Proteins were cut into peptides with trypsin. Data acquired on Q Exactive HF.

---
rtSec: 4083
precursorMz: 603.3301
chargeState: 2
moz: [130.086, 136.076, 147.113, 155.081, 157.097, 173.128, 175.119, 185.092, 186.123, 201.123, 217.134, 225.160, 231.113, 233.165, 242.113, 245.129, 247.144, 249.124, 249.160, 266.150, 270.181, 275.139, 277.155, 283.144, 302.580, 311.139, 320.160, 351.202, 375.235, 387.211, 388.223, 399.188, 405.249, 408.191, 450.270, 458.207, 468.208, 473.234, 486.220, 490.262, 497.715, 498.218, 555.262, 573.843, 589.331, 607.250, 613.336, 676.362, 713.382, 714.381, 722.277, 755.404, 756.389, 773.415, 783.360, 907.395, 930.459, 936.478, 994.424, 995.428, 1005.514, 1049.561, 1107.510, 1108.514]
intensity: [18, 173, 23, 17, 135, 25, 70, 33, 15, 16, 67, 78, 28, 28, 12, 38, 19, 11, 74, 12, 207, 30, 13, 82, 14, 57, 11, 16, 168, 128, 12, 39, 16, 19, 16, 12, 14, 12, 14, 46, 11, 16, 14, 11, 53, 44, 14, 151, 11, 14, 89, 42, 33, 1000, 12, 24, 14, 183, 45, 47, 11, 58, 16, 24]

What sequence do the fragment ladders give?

The precursor ion (m/z 603.3301, charge 2+) has a neutral mass of 1204.646 Da.

y series, read from the C-terminus, starting from water plus a proton (19.018):
y1 175.119: +156.101 = R
y3 375.235: +200.116 = a gap, perhaps L/I + S, or T + V
y4 490.262: +115.027 = D
y5 589.331: +99.069 = V
y6 676.362: +87.031 = S
y7 773.415: +97.053 = P
y8 936.478: +163.063 = Y
y9 1049.561: +113.083 = L/I
Interval from the last y ion to the full peptide (MH+): 156.09 = a gap, perhaps R, or G + V

b-ion ladder, read starting at the N-terminus, from a single proton (1.007):
b? 157.097: +156.090 = a gap, perhaps R, or G + V
b? 270.181: +113.084 = L/I

From these steps alone: [156.090]LYPSVD[200.116]R. L is written for L/I.

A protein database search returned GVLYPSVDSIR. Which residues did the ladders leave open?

156.090 = GV (calculated 156.090)
200.116 = SI (calculated 200.116)
Total: 1204.645 Da calculated, 1204.646 Da from the precursor.

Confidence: near certain, 99%
Ion assignments: 175.119 (y1 +R), 375.235 (y3 +SI), 490.262 (y4 +D), 589.331 (y5 +V), 676.362 (y6 +S), 773.415 (y7 +P), 387.211 (y7 2+), 936.478 (y8 +Y), 1049.561 (y9 +L), 157.097 (b2 +GV), 270.181 (b3 +L), 473.234 (y4-NH3), 755.404 (y7-H2O), 756.389 (y7-NH3), 173.128 (internal SI-CO), 185.092 (internal PS), 201.123 (internal SI), 249.160 (internal LY-CO), 277.155 (internal LY), 399.188 (internal PSVD), 486.220 (internal PSVDS), 136.076 (immonium Y)